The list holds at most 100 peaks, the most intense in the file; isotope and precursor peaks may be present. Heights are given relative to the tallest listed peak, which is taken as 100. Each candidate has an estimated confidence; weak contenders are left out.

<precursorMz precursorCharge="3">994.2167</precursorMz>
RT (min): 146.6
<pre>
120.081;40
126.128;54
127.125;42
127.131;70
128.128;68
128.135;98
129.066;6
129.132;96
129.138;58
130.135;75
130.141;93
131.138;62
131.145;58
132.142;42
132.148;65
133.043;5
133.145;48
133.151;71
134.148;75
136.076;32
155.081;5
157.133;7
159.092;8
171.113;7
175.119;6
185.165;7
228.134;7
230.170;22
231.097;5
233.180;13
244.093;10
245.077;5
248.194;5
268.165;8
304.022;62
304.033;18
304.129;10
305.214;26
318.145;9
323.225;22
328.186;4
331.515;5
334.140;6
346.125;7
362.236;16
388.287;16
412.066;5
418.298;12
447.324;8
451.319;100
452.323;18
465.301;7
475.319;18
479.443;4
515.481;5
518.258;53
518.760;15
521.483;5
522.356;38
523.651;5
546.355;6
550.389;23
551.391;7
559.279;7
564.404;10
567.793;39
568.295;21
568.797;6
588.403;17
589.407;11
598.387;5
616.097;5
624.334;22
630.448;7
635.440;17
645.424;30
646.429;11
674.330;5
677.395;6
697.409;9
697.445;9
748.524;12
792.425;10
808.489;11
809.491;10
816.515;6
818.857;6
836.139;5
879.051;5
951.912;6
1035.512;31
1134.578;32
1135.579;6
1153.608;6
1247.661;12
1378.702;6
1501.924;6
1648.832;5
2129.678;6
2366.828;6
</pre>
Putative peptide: (tmtpro)-QLMDNEVLMAFTSYATIILAK(tmtpro) (high)
Modifications: a TMTpro tag on the N-terminus and a TMTpro tag on K21
Chemical formula: C123[13C]14H224N26[15N]4O38S2
Calculated monoisotopic mass: 2979.6310 Da
Error: -0.9 ppm
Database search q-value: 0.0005
Ions assigned: y1 at 451.32, reporter at 128.14, reporter at 129.13, reporter at 130.14, reporter at 130.14, reporter at 134.15, reporter at 133.15, reporter at 127.13, reporter at 128.13, reporter at 132.15, reporter at 131.14, reporter at 129.14, reporter at 131.15, reporter at 126.13, reporter at 133.15, reporter at 127.13, reporter at 132.14, Imm-F at 120.08, y2 at 522.36, Imm-Y at 136.08, b7 at 1134.58, b6 at 1035.51, intact tag at 305.21, y1 13C at 452.32, y3 at 635.44, y4 at 748.52, b8 at 1247.66, b4 at 792.43, b9 at 1378.70, b2 at 546.36, b7 13C at 1135.58, b3 at 677.40

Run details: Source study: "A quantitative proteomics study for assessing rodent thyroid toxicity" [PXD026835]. The sample analysed here came from Rattus norvegicus. Sample conditions: strain: Wistar (RjHan:WI), male; material: liver; fraction: 2. The peptides result from digestion with trypsin. Tandem mass spectra were obtained on Q Exactive HF by means of HCD fragmentation.